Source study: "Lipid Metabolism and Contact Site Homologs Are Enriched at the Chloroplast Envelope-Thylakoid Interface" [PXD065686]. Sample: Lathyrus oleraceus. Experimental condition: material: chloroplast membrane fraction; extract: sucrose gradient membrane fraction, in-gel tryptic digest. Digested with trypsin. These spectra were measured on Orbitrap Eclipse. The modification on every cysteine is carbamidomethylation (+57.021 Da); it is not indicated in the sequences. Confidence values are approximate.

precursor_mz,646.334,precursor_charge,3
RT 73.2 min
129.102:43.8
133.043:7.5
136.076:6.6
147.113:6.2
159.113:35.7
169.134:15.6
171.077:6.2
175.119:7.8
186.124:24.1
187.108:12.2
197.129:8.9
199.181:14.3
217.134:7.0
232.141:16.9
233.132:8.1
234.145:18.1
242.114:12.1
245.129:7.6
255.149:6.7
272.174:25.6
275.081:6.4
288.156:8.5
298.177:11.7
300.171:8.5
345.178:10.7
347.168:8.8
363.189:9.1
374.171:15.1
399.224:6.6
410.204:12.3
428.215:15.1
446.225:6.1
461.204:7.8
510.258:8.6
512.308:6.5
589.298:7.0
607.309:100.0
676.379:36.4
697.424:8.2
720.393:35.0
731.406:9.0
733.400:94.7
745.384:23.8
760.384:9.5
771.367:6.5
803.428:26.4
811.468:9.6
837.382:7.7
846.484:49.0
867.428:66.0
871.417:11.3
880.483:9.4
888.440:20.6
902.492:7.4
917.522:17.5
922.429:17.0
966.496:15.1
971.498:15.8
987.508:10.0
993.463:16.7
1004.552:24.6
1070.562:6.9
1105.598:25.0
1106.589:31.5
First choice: GKPVTTLNCVM(+15.99)LPFESK, 99%
PTMs: oxidation on M11; Bonds covered: 11 of 16; Source protein: DNA gyrase subunit B (KIW84_032669, A0A9D4XYK5); Residues: 236-252; Neutral mass: 1935.980 Da; Residues the ladder does not order: G1-K2, P3-L7
Peak annotations: 129.102 y1-H2O | 133.043 Imm-C(cam) | 147.113 y1 | 186.124 b2 | 234.145 y2 | 298.177 PVT internal | 345.178 y3-H2O | 363.189 y3 | 374.171 PFE internal | 399.224 PVTT internal | 461.204 PFES internal | 510.258 y4 | 512.308 PVTTL internal | 589.298 y5-H2O | 607.309 y5 | 697.424 b7 | 720.393 y6 | 803.428 y7-CH4SO | 811.468 b8 | 867.428 y7 | 902.492 y8-CH4SO | 966.496 y8 | 971.498 b9 | 1070.562 b10